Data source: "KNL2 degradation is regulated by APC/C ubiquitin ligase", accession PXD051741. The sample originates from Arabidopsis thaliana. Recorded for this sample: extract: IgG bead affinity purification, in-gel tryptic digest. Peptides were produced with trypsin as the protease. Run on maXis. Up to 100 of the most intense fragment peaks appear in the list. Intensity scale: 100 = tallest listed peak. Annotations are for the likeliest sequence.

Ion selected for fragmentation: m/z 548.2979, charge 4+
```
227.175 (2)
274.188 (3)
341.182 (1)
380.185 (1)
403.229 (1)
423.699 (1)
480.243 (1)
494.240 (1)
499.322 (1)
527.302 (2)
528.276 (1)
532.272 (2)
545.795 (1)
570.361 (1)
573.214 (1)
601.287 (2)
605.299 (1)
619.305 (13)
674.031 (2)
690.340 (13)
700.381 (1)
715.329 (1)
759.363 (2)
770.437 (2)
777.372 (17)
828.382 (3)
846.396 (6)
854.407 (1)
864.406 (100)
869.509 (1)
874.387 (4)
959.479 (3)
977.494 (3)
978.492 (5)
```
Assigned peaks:
770.44: y8+
527.30: y11++
674.03: y19+++
570.36: y6+
499.32: y5+
869.51: y9+
Ranked matches:
- AVIEEHKDSKPSVAEAAAPLK (0.90)
Modified residues: none
Elemental formula: C96H160N26O32
Precursor error: -3.1 ppm
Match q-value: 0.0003
Neutral mass: 2189.162 Da
Order taken from the database: A1-V2, I3-K10, P11-S12, A14-E15, A17-K21